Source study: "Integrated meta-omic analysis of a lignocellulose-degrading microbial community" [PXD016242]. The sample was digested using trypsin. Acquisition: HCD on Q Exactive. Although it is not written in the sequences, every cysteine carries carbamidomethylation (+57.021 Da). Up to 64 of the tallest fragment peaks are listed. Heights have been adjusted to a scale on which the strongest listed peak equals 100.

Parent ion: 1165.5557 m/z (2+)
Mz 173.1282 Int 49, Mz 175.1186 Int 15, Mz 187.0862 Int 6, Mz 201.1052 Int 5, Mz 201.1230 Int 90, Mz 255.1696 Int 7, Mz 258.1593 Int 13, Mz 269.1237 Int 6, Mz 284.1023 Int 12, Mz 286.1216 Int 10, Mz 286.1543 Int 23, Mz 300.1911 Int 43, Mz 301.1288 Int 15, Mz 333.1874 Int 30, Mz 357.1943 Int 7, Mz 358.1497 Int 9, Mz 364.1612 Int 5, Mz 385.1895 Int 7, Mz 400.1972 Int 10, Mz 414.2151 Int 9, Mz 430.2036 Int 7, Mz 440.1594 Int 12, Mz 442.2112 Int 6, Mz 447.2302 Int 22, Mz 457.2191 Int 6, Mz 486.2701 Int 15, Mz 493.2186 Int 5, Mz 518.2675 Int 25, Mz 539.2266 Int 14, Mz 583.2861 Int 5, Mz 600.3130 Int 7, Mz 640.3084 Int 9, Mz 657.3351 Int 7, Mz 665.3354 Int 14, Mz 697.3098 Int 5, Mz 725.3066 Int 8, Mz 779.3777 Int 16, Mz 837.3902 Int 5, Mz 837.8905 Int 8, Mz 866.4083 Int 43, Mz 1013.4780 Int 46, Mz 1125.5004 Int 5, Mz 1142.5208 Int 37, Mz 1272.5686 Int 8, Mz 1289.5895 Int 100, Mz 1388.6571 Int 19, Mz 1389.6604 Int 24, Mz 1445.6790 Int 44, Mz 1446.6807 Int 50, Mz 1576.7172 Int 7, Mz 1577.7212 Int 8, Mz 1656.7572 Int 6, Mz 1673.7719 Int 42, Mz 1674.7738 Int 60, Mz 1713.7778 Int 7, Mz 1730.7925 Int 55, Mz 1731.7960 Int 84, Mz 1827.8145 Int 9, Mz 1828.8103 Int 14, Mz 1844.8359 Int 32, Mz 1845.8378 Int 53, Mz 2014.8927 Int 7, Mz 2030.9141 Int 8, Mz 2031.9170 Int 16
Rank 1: TVVWNGPMGVFEFSNFANGTR (prob. 0.99)
Calculated monoisotopic mass: 2329.0950 Da | Mass error: +0.8 ppm | Bonds covered: 18 of 20 | From protein: Phosphoglycerate kinase (pgk, A3DBQ0) | Position in protein: 316-336 | Organism: Acetivibrio thermocellus | Observed mass: 2329.097 Da | Order taken from the database: T1-V2, G19-T20
Marked peaks: y11 at 1289.59, b2 at 201.12, y16+i at 1731.80, y15+i at 1674.77, y16 at 1730.79, y17+i at 1845.84, b13-H2O at 1446.68, a2 at 173.13, y9 at 1013.48, y13 at 1445.68, y8 at 866.41, b3 at 300.19, y15 at 1673.77, y10 at 1142.52, y17 at 1844.84, y3 at 333.19, y5 at 518.27, y12+i at 1389.66, int. VW at 286.15, y4 at 447.23, y12 at 1388.66, y7 at 779.38, y18+i at 2031.92, b4 at 486.27, y1 at 175.12, int. WN at 301.13, y17-NH3+i at 1828.81, y6 at 665.34, int. VW-CO at 258.16, int. VWN at 400.20, int. GPM at 286.12, int. WNG at 358.15, b6-NH3 at 640.31, y17-NH3 at 1827.81, y15²⁺+i at 837.89, y11-NH3 at 1272.57, y14+i at 1577.72, y18 at 2030.91, b6 at 657.34, y14 at 1576.72, int. PMGV at 385.19, y4-NH3 at 430.20, y16-NH3 at 1713.78, b5 at 600.31, int. NGP at 269.12, int. VWNG at 457.22, y15-NH3 at 1656.76, y15²⁺ at 837.39, y10-NH3 at 1125.50, b5-NH3 at 583.29